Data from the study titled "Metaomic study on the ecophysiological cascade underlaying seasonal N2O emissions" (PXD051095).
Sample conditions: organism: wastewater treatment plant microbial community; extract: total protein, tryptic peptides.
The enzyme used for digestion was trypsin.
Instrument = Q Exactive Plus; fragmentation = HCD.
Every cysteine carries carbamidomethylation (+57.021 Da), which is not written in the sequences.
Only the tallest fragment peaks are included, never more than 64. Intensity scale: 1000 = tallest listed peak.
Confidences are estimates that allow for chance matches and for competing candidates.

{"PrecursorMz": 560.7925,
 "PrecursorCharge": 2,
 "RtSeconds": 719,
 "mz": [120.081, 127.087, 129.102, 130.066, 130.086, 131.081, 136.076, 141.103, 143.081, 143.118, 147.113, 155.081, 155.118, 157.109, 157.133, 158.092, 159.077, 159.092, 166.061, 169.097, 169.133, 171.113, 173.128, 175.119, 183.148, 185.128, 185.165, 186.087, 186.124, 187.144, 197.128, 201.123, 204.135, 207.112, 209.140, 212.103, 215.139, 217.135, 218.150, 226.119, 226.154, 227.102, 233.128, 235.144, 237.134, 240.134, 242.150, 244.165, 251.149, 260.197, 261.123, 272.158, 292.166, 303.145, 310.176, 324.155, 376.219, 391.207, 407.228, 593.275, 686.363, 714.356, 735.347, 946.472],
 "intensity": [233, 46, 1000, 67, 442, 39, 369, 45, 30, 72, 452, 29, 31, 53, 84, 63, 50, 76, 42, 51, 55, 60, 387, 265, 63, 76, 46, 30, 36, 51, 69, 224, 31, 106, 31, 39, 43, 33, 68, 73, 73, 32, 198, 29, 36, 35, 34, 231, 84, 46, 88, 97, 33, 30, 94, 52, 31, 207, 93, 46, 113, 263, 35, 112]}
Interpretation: AYRPPEPYK
Match probability: 95%
Could also be: none close
Chemical formula: C53H77N13O14 | Monoisotopic mass: 1119.5713 Da | Source protein: Large ribosomal subunit protein uL6 (rplF, A0A6A7RY62) | Residues: 150-158
Peak identities: 129.102 is y1-H2O, 130.086 is y1-NH3, 136.076 is Imm-Y, 147.113 is y1, 207.112 is a2, 292.166 is y2-H2O, 310.176 is y2, 324.155 is internal PPE, 391.207 is b3, 407.228 is y3, 686.363 is a6, 714.356 is b6